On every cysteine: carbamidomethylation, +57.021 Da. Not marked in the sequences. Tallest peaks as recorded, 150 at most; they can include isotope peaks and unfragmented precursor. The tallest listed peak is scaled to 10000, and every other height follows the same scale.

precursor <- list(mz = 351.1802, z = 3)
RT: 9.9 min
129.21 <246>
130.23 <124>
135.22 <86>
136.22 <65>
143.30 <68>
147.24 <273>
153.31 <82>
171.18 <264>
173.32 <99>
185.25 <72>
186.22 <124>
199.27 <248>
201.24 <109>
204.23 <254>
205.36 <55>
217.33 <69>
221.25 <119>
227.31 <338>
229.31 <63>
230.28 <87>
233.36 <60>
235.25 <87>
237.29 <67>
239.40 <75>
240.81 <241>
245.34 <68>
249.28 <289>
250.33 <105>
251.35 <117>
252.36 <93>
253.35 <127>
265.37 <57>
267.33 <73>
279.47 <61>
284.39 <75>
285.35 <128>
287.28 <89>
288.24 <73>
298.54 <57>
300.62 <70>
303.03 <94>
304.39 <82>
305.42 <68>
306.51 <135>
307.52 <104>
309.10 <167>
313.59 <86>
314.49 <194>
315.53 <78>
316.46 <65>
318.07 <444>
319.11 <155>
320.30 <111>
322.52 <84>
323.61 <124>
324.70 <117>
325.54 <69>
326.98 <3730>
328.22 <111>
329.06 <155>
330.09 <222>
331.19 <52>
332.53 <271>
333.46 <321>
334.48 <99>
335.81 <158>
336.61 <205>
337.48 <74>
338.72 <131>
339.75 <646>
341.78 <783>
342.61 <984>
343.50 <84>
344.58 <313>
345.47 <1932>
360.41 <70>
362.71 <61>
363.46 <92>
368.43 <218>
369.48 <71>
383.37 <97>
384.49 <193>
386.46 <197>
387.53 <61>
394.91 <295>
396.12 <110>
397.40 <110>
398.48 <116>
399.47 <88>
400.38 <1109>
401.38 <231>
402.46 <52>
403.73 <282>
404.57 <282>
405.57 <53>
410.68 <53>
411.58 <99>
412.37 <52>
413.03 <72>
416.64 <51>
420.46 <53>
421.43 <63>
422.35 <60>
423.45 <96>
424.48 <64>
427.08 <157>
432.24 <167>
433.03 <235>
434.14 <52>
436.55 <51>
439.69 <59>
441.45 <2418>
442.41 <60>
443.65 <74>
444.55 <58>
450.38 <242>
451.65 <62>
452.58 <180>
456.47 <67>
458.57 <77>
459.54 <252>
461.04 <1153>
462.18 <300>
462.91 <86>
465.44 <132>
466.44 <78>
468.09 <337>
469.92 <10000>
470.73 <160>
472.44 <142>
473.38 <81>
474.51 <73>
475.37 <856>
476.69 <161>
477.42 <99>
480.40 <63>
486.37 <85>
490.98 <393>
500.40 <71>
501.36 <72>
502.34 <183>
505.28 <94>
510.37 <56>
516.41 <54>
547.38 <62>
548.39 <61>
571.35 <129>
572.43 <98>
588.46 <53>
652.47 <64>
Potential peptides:
1. LGNDFHTNK[Label:13C(6)], probability 99%
Modified residues: a heavy SILAC label on K9 | Elemental formula: C39[13C]6H68N14O15 | Calculated mass: 1050.5190 Da | Precursor mass error: -0.2 ppm | Explained intensity: 54% | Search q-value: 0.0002 | Protein: Small ribosomal subunit protein eS17 (RPS17, P08708) | Protein's organism: Homo sapiens | Observed mass: 1050.519 Da | Residues the ladder does not order: N3-D4, F5-H6, T7-N8
Fragment matches:
326.98  y5++
469.92  y8++ +GND
171.18  b2+ +LG
400.38  b4+ +ND
342.61  b6++ +FH
450.38  b8++ +TN
441.45  y7++ or b8-H2O++
461.04  y8-H2O++ or y8-NH3++
345.47  prec-H2O+++
401.38  b4+ M+1

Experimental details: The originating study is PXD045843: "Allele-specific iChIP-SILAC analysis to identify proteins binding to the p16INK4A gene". The biological material was derived from Homo sapiens. Sample details: strain: HCT116; material: cells; treatment: anti-FLAG immunoprecipitation (iChIP of p16INK4A locus). Digestion protease: trypsin. Measured on LTQ Orbitrap Velos (CID). Expect fragment mass errors of up to 0.5 m/z.